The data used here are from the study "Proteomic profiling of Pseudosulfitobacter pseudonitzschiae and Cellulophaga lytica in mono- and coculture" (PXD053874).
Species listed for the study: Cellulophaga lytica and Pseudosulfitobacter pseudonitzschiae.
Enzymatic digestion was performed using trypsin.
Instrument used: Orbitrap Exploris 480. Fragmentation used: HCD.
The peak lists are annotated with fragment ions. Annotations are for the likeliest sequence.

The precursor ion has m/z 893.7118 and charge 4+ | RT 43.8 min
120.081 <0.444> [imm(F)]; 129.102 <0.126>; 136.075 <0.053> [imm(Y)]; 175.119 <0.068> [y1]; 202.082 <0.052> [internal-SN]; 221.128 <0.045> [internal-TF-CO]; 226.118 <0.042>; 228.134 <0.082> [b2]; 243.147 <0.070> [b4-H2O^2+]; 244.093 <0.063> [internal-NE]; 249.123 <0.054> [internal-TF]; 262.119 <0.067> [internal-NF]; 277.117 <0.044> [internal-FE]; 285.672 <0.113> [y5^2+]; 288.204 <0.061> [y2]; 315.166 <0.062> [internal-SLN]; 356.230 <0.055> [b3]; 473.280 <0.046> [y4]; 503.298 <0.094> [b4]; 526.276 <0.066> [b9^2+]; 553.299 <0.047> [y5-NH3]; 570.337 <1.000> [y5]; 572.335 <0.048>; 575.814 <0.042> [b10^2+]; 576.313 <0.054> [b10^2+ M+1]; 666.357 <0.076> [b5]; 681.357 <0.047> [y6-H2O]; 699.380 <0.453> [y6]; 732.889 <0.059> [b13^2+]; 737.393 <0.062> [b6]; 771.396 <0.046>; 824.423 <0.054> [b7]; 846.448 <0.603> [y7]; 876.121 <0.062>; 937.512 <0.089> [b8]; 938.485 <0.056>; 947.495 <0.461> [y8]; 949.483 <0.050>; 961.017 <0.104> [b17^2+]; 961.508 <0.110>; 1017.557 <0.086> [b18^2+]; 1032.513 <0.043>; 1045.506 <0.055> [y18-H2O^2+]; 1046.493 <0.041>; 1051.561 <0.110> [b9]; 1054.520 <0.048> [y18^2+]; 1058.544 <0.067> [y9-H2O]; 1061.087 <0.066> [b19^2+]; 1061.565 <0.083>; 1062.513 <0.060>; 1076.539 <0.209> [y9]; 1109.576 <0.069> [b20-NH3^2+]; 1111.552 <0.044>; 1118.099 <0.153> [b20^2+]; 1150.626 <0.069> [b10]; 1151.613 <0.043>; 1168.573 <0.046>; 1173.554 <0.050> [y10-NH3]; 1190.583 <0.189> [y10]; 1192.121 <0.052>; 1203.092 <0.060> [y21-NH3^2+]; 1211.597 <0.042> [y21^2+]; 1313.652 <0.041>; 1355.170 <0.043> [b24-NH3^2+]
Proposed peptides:
1) INKFYASLNVSNLVNKDISNFNETFEPNALR	99%
Calculated mass: 3570.8107 Da; Precursor mass error: +2.1 ppm; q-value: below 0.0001; Source protein: Putative membrane protein (Celly_1318, F0RHA4)